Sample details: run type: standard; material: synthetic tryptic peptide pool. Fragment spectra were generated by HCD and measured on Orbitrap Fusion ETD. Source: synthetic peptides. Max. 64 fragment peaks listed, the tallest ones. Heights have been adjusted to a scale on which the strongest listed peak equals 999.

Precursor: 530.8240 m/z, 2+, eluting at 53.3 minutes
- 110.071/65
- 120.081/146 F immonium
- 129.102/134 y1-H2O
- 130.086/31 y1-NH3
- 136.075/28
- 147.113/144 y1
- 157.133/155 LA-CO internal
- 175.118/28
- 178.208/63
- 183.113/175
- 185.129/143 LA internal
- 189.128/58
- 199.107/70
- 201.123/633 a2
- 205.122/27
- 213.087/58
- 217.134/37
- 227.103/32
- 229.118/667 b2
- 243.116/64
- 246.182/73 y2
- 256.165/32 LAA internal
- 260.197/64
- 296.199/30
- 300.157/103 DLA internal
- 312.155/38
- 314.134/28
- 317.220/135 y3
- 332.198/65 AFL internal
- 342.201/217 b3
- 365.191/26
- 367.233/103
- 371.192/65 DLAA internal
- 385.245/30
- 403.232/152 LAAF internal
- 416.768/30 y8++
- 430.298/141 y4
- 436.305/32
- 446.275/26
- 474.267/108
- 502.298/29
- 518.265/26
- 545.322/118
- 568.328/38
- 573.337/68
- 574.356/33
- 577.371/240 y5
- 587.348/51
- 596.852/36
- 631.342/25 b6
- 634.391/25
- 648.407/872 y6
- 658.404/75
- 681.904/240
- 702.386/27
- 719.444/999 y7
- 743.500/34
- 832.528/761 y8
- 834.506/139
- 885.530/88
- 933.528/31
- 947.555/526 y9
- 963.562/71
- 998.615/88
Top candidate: LDLAAFLAVK [99%]
Calculated mass: 1059.6328 Da
Intensity explained: 73%
Bonds covered: 9 of 9
Termini: one end was not made by the enzyme
Order taken from the database: none